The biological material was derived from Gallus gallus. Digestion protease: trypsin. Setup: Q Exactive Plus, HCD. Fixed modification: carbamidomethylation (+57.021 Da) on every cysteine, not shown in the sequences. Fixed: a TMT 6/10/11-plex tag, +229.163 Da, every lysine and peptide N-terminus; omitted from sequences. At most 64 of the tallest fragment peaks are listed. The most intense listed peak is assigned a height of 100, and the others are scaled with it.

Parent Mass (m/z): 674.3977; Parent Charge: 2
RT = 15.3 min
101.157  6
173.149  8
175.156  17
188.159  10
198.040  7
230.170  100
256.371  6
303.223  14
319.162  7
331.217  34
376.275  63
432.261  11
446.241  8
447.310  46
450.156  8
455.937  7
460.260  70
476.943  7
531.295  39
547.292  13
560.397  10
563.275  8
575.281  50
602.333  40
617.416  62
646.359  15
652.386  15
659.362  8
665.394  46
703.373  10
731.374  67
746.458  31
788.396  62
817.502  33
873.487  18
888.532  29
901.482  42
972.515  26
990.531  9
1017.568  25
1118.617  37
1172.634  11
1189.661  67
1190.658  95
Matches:
#1 TEAAEGIAK, 99%
Mods: only the fixed ones | Precursor error: -0.2 ppm | Intensity explained: 67% | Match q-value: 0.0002
Peaks accounted for: 230.170 intact tag; 303.223 a1; 331.217 b1; 376.275 y1; 432.261 a2; 447.310 y2; 460.260 b2; 531.295 b3; 560.397 y3; 602.333 b4; 617.416 y4; 665.394 p-H2O++; 731.374 b5; 746.458 y5; 788.396 b6; 817.502 y6; 873.487 a7; 888.532 y7; 901.482 b7; 972.515 b8; 1017.568 y8